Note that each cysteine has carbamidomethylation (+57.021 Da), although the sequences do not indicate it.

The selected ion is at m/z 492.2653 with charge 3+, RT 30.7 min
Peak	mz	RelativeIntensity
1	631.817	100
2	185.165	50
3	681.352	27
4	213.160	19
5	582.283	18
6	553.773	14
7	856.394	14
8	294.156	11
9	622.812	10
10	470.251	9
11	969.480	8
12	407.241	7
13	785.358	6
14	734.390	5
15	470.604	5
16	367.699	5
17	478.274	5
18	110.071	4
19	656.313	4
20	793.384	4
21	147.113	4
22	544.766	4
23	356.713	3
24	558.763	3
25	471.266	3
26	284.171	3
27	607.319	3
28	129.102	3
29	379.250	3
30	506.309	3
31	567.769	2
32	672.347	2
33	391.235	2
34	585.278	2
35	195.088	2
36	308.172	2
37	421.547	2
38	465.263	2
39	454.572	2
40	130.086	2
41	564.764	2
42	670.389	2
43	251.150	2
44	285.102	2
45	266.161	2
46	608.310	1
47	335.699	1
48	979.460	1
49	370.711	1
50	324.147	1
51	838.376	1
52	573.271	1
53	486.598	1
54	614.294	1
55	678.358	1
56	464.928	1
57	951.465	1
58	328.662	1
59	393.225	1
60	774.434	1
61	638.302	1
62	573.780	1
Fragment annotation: y1 +K 147.113, y2 +H 284.171, y3 +W 470.251, y4 +D 585.278, y5 +A 656.313, y5++ 328.662, y6 +E 785.358, y7 +A 856.394, y8 +L 969.480, y9++ +H 553.773, y10++ +G 582.283, y11++ +V 631.817, y11+++ 421.547, y12++ +V 681.352, y12+++ 454.572, b2 +LV 213.160, b5 +VGH 506.309, y1-H2O 129.102, y1-NH3 130.086, y2-H2O 266.161, y5-H2O 638.302, y7-H2O 838.376, y8-H2O 951.465, y9-H2O++ 544.766, y11-H2O++ 622.812, y12-H2O++ 672.347, a2 185.165, internal-GH 195.088, internal-HL 251.150, internal-VGH 294.156, internal-GHL 308.172, internal-WH 324.147, internal-VVGH 393.225, internal-VGHL 407.241, imm(H) 110.071
Likeliest peptide: LVVGHLAEADWHK
Certainty: 0.99
PTMs: none
Elemental formula: C68H103N19O18
Calculated monoisotopic mass: 1473.7728 Da
Precursor error: +0.8 ppm
Share of listed intensity explained: 84%
Backbone bonds with an ion: 12 of 12
Precursor neutral mass: 1473.774 Da
Stretches of unproven order: none

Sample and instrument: Recorded for this sample: run type: standard. Fragmentation: HCD. Sample: chemically synthesised peptides.